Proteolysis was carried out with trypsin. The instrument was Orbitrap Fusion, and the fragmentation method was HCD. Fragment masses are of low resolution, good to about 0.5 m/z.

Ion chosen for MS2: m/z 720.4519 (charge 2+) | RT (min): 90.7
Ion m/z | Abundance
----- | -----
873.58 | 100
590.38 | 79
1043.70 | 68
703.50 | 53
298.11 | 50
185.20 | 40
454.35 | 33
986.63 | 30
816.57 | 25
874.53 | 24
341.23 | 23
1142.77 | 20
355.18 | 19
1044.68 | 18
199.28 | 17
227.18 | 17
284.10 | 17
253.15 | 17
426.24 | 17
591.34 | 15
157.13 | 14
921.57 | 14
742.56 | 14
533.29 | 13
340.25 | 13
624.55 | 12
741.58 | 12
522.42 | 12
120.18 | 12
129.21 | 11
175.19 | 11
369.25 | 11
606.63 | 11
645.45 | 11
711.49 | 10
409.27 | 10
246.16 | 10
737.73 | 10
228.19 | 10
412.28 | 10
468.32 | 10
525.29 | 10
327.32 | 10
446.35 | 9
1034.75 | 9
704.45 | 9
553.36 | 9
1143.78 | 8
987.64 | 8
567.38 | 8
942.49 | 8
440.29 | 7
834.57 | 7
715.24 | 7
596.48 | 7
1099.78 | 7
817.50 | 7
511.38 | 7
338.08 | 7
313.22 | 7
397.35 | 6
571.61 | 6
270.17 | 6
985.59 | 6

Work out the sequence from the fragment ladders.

Precursor neutral mass is 1438.889 Da (m/z 720.4519, charge state 2+).

y series, C-terminal residue first, counted from water plus a proton (19.018):
y1 175.19: +156.17 = R
y2 246.16: +70.97 = A
y4 446.35: +200.19 = possibly A + E, or L/I + S, or T + V
y5 533.29: +86.94 = S
y6 590.38: +57.09 = G
y7 703.50: +113.12 = L/I
y8 816.57: +113.07 = L/I
y9 873.58: +57.01 = G
y10 986.63: +113.05 = L/I
y11 1043.70: +57.07 = G
y12 1142.77: +99.07 = V
MH+ exceeds the last y ion by 297.13, corresponding to possibly C(+57.02) + H

b ions in order from the N-terminus, measured from a proton (1.007):
b2 185.20: +184.19 = possibly A + L/I, or P + S
b3 298.11: +112.91 = L/I
b4 397.35: +99.24 = V
b5 454.35: +57.00 = G
b6 567.38: +113.03 = L/I
b7 624.55: +57.17 = G

Reading, N- to C-terminus: <gap 184.19>LVGLGLLGS<gap 200.19>AR (unresolved stretches are given as masses). Mass does not tell L from I, so L stands for either.

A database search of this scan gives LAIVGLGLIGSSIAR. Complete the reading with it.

184.19 Da is LA, whose residues add up to 184.121.
200.19 Da is SI, whose residues add up to 200.116.
Its calculated mass is 1438.887 Da, and the precursor gives 1438.889.

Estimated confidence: 99%
Fragment matches: 157.13 (y1-H2O or a2); 175.19 (y1); 185.20 (b2); 246.16 (y2); 270.17 (a3); 298.11 (b3); 341.23 (y3-H2O); 369.25 (a4); 397.35 (b4); 446.35 (y4); 454.35 (b5); 522.42 (y11^2+); 533.29 (y5); 567.38 (b6); 590.38 (y6); 591.34 (y6 isotope); 596.48 (a7); 624.55 (b7); 703.50 (y7); 704.45 (y7 isotope); 711.49 (precursor-H2O^2+); 816.57 (y8); 817.50 (y8 isotope); 873.58 (y9); 874.53 (y9 isotope); 986.63 (y10); 987.64 (y10 isotope); 1043.70 (y11); 1044.68 (y11 isotope); 1142.77 (y12); 1143.78 (y12 isotope)